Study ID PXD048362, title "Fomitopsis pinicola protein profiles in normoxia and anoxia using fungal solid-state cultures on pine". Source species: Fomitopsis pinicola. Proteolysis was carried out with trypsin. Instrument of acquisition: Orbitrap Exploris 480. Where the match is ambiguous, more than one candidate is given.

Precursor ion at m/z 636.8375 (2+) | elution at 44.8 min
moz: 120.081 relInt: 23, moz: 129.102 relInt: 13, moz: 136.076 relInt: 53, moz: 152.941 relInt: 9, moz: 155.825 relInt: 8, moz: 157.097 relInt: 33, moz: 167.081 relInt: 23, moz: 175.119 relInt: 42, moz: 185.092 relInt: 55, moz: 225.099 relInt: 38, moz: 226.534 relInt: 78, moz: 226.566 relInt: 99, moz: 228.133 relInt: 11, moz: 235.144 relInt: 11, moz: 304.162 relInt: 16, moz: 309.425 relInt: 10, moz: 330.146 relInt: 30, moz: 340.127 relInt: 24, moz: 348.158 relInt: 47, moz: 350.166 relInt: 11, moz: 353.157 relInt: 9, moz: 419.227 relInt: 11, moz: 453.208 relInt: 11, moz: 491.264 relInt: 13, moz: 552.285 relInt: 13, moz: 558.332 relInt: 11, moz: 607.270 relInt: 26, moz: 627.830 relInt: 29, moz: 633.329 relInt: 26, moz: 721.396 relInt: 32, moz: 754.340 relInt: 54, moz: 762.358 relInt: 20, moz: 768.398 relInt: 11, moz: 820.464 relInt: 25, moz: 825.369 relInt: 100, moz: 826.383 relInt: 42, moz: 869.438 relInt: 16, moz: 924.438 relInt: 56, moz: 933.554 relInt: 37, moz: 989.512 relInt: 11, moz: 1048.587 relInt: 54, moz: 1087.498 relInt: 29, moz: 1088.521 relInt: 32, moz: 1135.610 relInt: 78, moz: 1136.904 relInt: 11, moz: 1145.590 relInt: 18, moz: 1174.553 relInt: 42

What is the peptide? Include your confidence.
HSDIVYNLVGR (confident, 99%)

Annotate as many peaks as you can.
136.076 immonium Y, 175.119 y1+, 225.099 b2+, 340.127 b3+, 453.208 b4+, 552.285 b5+, 558.332 y5+, 627.830 precursor-H2O++, 721.396 y6+, 820.464 y7+, 933.554 y8+, 1048.587 y9+, 1135.610 y10+

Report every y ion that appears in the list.
y1, y5, y6, y7, y8, y9 and y10.

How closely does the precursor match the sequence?
Theoretical m/z = 636.8384, thus error = -1.4 ppm.

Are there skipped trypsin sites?
None present.